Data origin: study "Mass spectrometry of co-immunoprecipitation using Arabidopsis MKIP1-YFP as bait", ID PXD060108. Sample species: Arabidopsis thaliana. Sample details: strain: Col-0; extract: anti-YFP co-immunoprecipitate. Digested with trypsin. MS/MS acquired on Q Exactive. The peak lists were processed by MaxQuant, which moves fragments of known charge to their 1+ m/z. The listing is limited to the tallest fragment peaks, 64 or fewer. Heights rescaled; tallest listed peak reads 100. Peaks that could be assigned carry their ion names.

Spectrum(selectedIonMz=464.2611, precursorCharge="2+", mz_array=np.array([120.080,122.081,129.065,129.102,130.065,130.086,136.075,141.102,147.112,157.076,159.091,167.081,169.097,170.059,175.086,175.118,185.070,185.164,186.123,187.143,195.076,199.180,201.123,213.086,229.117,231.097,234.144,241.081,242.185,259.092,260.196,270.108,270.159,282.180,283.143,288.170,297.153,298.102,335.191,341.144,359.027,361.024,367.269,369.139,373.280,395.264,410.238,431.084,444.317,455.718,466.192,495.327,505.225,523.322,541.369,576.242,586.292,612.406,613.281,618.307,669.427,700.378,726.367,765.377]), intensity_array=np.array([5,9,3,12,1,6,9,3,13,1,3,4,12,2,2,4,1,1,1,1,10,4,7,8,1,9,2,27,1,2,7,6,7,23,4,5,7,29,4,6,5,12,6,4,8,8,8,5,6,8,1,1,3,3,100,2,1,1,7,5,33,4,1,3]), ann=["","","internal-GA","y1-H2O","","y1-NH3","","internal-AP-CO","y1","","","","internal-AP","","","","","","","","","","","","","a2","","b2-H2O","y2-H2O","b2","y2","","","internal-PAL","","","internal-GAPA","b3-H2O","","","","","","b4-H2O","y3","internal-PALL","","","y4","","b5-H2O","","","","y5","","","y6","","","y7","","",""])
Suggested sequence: EEGAPALLK
Conf.: very strong, 99%
Could also be: none found
Modified residues: none; Formula: C41H70N10O14; Theoretical neutral mass: 926.5073 Da; Precursor error: +0.4 ppm; Backbone bonds with an ion: 7 of 8; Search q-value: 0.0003